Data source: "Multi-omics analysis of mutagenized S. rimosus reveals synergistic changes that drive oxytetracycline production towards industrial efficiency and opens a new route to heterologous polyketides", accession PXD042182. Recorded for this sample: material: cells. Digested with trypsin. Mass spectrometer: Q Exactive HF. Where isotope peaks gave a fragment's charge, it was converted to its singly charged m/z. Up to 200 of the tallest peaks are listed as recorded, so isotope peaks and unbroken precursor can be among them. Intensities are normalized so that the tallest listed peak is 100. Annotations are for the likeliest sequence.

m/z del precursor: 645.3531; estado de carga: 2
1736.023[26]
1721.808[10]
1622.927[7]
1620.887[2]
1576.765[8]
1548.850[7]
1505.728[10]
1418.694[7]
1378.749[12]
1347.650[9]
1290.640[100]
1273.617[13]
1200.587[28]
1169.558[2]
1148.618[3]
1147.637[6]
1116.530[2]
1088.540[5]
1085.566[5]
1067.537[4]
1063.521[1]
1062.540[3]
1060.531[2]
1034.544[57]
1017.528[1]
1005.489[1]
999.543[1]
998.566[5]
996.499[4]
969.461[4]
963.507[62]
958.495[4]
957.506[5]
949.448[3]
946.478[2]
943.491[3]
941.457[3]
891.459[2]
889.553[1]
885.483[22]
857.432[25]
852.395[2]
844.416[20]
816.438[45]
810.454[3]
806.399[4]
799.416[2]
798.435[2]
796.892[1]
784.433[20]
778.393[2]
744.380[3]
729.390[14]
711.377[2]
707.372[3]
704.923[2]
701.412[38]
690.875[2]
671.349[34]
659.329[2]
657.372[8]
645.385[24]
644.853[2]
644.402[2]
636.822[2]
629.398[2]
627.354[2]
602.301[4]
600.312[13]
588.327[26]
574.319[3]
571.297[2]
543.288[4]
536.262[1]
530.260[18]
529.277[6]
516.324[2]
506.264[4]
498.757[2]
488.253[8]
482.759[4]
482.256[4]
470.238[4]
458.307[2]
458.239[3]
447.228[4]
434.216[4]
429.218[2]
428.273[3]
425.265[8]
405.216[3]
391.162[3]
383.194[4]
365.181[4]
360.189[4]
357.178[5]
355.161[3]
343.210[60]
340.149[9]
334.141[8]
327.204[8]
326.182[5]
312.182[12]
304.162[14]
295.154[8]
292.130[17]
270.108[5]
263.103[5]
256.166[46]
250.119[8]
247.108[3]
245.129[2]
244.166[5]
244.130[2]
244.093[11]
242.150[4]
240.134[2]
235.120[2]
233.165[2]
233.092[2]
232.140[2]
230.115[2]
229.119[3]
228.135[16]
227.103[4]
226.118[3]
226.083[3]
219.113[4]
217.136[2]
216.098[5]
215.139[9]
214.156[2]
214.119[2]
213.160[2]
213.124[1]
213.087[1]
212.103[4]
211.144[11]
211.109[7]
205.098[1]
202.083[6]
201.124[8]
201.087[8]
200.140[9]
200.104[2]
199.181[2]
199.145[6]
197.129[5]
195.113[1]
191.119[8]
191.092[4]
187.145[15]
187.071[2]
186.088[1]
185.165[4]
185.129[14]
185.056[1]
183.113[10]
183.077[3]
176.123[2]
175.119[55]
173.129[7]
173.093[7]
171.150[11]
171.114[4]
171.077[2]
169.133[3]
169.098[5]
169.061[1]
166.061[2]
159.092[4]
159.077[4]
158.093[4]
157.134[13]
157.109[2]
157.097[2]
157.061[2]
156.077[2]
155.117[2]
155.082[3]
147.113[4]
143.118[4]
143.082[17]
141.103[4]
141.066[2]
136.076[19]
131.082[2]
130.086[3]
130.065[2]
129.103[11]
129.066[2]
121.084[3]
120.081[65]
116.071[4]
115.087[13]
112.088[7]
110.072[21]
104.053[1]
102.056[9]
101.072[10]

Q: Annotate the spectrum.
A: 120.081 = immonium F, 963.507 = y7, 1034.544 = y8, 175.119 = y1, 256.166 = b3, 816.438 = y6, 701.412 = y5, 588.327 = y4, 110.072 = immonium H, 136.076 = immonium Y, 143.082 = b2, 115.087 = a2, 312.182 = y2, 425.265 = y3, 295.154 = y2-NH3, 334.141 = internal-AFD, 327.204 = b4, 112.088 = immonium R-NH3, 1147.637 = y9, 158.093 = y1-NH3, 482.759 = y7^2+ M+1, 447.228 = internal-LAFD, 482.256 = y7^2+, 121.084 = immonium F M+1, 574.319 = y9^2+, 799.416 = y6-NH3, 946.478 = y7-NH3, 157.109 = y1-H2O, 798.435 = y6-H2O, 176.123 = y1 M+1

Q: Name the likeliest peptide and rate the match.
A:
* AALAFDIYIHR [99%]